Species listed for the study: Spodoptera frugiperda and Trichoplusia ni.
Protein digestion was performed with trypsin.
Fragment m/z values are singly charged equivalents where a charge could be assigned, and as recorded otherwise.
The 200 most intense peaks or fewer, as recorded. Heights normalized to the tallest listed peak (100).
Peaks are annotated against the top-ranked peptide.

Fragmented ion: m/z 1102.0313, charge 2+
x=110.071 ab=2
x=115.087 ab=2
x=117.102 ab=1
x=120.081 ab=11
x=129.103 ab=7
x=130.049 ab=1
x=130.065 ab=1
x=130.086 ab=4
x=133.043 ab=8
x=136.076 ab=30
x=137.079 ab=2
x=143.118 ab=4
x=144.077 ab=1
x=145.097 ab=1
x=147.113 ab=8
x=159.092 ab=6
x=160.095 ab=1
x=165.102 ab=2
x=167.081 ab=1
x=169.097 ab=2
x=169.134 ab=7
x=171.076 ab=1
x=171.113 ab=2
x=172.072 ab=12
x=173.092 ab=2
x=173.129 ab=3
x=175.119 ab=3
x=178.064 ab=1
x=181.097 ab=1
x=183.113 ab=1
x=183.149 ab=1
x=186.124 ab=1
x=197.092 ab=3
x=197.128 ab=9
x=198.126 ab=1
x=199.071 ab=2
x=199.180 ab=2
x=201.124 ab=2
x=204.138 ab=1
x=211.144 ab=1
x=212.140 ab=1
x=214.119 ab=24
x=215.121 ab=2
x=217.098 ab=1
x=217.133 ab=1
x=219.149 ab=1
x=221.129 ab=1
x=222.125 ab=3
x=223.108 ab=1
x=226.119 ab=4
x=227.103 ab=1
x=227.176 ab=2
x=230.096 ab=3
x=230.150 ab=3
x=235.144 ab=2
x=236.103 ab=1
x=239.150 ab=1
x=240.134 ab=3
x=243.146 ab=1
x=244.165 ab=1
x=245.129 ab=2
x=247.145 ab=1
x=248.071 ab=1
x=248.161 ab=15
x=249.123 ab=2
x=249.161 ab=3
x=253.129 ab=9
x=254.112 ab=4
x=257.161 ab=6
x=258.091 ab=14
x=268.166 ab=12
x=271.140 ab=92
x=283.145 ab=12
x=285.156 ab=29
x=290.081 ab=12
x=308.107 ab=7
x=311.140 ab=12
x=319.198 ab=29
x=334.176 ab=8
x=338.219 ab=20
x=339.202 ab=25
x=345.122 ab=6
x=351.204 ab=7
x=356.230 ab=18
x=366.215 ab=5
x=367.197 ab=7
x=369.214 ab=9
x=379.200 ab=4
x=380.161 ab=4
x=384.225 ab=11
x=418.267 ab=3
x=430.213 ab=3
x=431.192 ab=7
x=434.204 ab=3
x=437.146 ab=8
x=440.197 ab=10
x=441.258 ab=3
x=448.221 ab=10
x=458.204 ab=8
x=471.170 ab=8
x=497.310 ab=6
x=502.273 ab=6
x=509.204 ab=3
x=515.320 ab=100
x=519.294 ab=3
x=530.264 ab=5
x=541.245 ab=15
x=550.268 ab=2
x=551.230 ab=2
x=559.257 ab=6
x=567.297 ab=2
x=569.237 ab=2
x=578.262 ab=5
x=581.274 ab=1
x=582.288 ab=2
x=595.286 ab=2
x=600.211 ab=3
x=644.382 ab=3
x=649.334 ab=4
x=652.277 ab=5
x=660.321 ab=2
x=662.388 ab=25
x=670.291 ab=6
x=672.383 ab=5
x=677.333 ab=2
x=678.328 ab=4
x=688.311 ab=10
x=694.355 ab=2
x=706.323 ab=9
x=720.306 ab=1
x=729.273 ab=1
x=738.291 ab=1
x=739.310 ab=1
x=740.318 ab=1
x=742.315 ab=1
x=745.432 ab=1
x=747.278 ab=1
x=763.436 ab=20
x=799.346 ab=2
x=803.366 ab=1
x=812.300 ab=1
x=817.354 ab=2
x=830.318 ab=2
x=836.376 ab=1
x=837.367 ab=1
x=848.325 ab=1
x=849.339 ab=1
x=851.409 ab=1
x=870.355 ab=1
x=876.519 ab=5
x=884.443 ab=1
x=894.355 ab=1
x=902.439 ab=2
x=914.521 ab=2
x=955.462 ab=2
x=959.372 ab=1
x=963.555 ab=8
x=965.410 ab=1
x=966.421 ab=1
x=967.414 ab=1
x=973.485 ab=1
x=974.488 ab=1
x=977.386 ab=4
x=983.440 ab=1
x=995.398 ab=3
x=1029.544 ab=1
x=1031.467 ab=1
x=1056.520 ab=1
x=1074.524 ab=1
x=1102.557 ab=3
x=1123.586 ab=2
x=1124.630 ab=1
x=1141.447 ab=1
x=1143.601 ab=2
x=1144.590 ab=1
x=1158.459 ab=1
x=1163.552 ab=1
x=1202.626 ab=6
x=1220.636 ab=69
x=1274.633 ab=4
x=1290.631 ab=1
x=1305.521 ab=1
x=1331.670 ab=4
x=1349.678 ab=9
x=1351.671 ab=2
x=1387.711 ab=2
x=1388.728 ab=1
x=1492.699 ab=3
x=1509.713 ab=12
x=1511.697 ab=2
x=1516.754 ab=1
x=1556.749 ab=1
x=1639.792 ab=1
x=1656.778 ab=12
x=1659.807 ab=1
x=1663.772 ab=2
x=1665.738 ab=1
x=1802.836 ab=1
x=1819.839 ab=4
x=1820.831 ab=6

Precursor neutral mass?
2202.048 Da = 2 × (m/z − 1.00728).

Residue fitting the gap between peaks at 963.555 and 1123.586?
Observed difference: 160.031. Matching residue: cysteine (C) with carbamidomethylation. Residue mass: 160.031.

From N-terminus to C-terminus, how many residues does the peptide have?
Its length is 19 residues.

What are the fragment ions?
147.113 y1 +K, 248.161 y2 +T, 319.198 y3 +A, 418.267 y4 +V, 515.320 y5 +P, 662.388 y6 +F, 763.436 y7 +T, 876.519 y8 +L, 963.555 y9 +S, 1123.586 y10 +C[Carbamidomethyl], 1220.636 y11 +P, 1349.678 y12 +E, 1509.713 y13 +C[Carbamidomethyl], 1656.778 y14 +F, 1819.839 y15 +Y, 214.119 b2 +VN, 271.140 b3 +G, 384.225 b4 +I, 694.355 b6 +YF, 129.103 y1-H2O, 130.086 y1-NH3, 230.150 y2-H2O, 497.310 y5-H2O, 644.382 y6-H2O, 745.432 y7-H2O, 1202.626 y11-H2O, 1331.670 y12-H2O, 197.092 b2-NH3, 253.129 b3-H2O, 254.112 b3-NH3, 366.215 b4-H2O, 367.197 b4-NH3, 530.264 b5-NH3, 677.333 b6-NH3, 836.376 b7-H2O, 837.367 b7-NH3, 186.124 a2, 243.146 a3, 356.230 a4, 143.118 int. GI-CO, 144.077 int. NG-CO, 145.097 int. AT-CO, 169.134 int. PV-CO, 171.113 int. GI, 172.072 int. NG, 173.092 int. AT, 173.129 int. SL-CO, 183.113 int. SL-H2O, 197.128 int. PV, 201.124 int. SL, 217.133 int. FP-CO, 221.129 int. TF-CO, 227.103 int. EP, 230.096 int. PC[Carbamidomethyl]-CO, 245.129 int. FP, 248.071 int. C[Carbamidomethyl]S, 249.123 int. TF, 258.091 int. PC[Carbamidomethyl], 268.166 int. PVA, 283.145 int. YF-CO, 285.156 int. NGI, 290.081 int. C[Carbamidomethyl]E, 308.107 int. FC[Carbamidomethyl], 311.140 int. YF, 334.176 int. GIY, 345.122 int. PC[Carbamidomethyl]S, 369.214 int. PVAT, 437.146 int. FC[Carbamidomethyl]E, 448.221 int. NGIY, 458.204 int. PC[Carbamidomethyl]SL, 471.170 int. YFC[Carbamidomethyl], 559.257 int. PC[Carbamidomethyl]SLT, 600.211 int. YFC[Carbamidomethyl]E, 706.323 int. PC[Carbamidomethyl]SLTF, 120.081 Imm-F, 133.043 Imm-C(cam), 136.076 Imm-Y, 137.079 Imm-Y isotope, 215.121 b2 isotope, 1820.831 y15 isotope

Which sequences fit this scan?
1) VNGIYFC[Carbamidomethyl]EPC[Carbamidomethyl]SLTFPVATK - near certain

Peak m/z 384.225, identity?
m/z 384.225 is identified as b4, representing the first 4 residues (VNGI), charge 1+.

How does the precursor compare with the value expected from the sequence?
Theoretical m/z 1102.0318; mass error -0.4 ppm.

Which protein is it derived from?
Uncharacterized protein LOC118270264 (LOC118270264, A0A9R0D6B1, Spodoptera frugiperda), residues 76 to 94; it is shared, with other genes numbering 1.

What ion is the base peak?
The peak at m/z 515.320 comes from y5, that is, the last 5 residues (PVATK), charge 1+.